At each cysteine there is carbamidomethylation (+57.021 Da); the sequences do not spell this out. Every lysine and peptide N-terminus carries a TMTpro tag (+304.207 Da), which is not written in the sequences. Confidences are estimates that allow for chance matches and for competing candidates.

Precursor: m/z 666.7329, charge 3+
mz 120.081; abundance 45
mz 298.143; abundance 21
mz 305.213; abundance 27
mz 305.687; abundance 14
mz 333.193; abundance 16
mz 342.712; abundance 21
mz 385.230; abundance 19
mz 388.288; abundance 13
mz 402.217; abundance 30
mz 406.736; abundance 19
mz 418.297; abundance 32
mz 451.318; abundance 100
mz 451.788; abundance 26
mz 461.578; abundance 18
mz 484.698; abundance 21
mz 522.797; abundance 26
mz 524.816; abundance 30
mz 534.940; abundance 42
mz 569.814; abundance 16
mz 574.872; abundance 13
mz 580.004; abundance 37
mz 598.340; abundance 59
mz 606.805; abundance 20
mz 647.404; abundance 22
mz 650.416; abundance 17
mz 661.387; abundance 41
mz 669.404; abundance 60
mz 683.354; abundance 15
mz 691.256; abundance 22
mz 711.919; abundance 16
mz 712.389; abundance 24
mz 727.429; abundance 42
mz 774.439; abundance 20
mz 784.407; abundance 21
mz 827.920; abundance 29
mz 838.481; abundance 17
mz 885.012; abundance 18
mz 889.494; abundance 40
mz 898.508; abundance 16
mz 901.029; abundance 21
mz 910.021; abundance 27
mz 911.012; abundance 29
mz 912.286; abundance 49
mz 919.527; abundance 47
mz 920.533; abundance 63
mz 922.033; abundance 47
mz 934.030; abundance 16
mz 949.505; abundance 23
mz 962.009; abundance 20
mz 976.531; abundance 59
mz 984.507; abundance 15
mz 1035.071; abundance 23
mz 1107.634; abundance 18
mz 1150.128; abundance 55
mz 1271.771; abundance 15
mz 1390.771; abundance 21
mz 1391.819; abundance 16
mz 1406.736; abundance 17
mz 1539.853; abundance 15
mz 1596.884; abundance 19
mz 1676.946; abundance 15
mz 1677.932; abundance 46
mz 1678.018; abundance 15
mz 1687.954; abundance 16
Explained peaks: 451.318 -> y1, 727.429 -> y3, 669.404 -> y8++, 418.297 -> b1, 661.387 -> b3, 1271.771 -> b8, 774.439 -> b10++, 120.081 -> immonium F, 305.213 -> intact tag
Sequence: IQDRLDILFEK, 90%
Elemental formula: C79[13C]14H154N18[15N]4O25
Cleavages seen: 4 of 10
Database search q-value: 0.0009
Source protein: Collagen alpha-1(XXVIII) chain (COL28A1, Q2UY09)
Species: Homo sapiens
Observed mass: 1997.177 Da

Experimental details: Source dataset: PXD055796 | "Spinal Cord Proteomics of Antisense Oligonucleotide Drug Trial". Organism of origin: Homo sapiens. Sample details: run type: fraction series; material: spinal cord tissue; extract: high-pH reversed-phase peptide fraction; fraction: 05. Proteolysis was carried out with trypsin. The instrument in this experiment was Orbitrap Astral; ions were fragmented by HCD.